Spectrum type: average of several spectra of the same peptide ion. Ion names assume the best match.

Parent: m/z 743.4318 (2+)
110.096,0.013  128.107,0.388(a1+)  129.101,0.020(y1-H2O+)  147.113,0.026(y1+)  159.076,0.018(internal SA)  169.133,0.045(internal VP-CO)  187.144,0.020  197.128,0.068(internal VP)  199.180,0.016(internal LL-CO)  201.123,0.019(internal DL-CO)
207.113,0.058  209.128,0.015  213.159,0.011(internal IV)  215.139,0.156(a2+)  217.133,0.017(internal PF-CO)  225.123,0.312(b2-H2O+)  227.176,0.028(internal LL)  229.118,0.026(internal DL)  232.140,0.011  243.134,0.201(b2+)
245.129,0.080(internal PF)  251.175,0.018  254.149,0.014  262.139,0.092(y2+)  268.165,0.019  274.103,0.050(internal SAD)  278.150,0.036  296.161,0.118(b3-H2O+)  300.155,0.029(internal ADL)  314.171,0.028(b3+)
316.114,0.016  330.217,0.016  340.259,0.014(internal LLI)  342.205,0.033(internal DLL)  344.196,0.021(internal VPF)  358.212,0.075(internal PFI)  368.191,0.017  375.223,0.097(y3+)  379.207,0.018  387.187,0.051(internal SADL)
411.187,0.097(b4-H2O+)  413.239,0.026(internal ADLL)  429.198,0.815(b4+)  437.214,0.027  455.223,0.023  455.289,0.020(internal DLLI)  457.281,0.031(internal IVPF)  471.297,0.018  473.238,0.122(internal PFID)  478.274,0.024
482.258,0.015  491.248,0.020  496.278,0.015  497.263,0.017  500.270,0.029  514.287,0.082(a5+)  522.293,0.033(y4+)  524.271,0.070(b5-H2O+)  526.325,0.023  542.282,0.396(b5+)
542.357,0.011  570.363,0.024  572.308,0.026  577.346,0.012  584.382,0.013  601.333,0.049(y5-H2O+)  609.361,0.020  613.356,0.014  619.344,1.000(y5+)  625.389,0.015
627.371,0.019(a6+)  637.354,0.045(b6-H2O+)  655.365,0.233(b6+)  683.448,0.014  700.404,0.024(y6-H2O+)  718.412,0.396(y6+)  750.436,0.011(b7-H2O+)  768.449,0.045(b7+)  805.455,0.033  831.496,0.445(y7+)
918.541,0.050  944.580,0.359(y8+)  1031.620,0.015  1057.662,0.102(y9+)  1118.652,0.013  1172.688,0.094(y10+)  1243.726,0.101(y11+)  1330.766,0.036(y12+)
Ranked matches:
- [Acetyl]-LSADLLIVPFIDK: secure
Molecular formula: C71H116N14O20
Theoretical neutral mass: 1484.8490 Da
Explained intensity: 90%
Order not shown by the fragments: none

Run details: The sample analysed here came from Escherichia coli. Which fragmentation method? HCD.